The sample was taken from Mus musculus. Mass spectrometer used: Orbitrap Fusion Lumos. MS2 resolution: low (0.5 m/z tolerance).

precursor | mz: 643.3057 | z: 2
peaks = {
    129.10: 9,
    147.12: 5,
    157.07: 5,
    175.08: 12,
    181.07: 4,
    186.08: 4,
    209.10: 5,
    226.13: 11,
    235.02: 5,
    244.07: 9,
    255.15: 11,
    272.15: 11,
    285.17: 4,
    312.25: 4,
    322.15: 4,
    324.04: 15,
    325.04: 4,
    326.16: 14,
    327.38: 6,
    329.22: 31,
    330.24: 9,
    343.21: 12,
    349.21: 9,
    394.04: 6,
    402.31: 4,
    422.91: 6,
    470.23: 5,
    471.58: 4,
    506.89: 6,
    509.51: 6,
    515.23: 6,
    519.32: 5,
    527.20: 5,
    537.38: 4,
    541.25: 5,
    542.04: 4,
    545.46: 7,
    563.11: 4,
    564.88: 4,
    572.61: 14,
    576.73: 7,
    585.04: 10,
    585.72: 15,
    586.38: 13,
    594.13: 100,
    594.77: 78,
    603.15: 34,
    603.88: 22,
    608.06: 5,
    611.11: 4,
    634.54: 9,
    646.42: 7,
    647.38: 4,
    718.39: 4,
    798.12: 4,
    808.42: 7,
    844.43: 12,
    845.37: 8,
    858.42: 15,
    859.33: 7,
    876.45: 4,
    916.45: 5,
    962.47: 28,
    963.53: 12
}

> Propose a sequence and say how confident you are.
RS[Phospho]PGPGPSPTPR, high

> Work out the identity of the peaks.
594.13 = precursor-H3PO4²⁺; 962.47 = y(10); 324.04 = b(2); 963.53 = y(10) M+1; 175.08 = y(1); 255.15 = y(2)-NH3; 272.15 = y(2); 226.13 = b(2)-H3PO4; 129.10 = a(1); 634.54 = precursor-H2O²⁺; 808.42 = y(8); 470.23 = y(4); 916.45 = b(10)-H3PO4; 157.07 = y(1)-H2O; 718.39 = b(8)-H3PO4

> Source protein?
Calmodulin-regulated spectrin-associated protein 3 (Camsap3, Q80VC9), residues 766 to 777.

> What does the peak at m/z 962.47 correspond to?
m/z 962.47 is labelled y(10), which refers to the last 10 residues (PGPGPSPTPR), charge 1+.